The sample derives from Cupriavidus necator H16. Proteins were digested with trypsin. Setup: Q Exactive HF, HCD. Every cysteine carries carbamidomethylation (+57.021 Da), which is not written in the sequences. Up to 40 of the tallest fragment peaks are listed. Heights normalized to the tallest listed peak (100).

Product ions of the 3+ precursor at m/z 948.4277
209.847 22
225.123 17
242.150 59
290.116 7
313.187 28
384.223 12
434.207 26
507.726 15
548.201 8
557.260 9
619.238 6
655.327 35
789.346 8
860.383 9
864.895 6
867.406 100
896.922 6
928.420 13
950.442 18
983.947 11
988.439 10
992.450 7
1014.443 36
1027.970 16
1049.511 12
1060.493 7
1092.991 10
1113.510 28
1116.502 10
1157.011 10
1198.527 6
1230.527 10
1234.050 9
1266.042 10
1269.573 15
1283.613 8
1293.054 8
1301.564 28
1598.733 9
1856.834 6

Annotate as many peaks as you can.
655.327 is y6, 867.406 is y8 +PD, 434.207 is y8++, 1014.443 is y9 +M[+15.9949], 507.726 is y9++, 1113.510 is y10 +V, 557.260 is y10++, 1283.613 is y12 +GI, 1598.733 is y16, 928.420 is y19++ +GAE, 992.450 is y20++ +Q, 1027.970 is y21++ +A, 1157.011 is y23++ +EE, 1230.527 is y24++ +M[+15.9949], 1266.042 is y25++ +A, 1301.564 is y26++ +A, 242.150 is b2 +LQ, 313.187 is b3 +A, 384.223 is b4 +A, 789.346 is b7 +M[+15.9949]EE, 860.383 is b8 +A, 988.439 is b9 +Q, 1116.502 is b11 +GA, 950.442 is y9-CH4SO, 1049.511 is y10-CH4SO, 1198.527 is y24-CH4SO++, 1234.050 is y25-CH4SO++, 1269.573 is y26-CH4SO++, 1293.054 is y26-NH3++, 225.123 is b2-NH3, 290.116 is int(AAM[+15.9949])

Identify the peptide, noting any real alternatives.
{"LQAAM[+15.9949]EEAQGAEGGNSGIVM[+15.9949]PDGSQARH": "99%"}

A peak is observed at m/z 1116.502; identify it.
At m/z 1116.502: b11, corresponding to the first 11 residues (LQAAMEEAQGA), charge 1+.

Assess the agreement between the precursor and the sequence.
The error is +0.1 ppm, given a calculated m/z of 948.4276.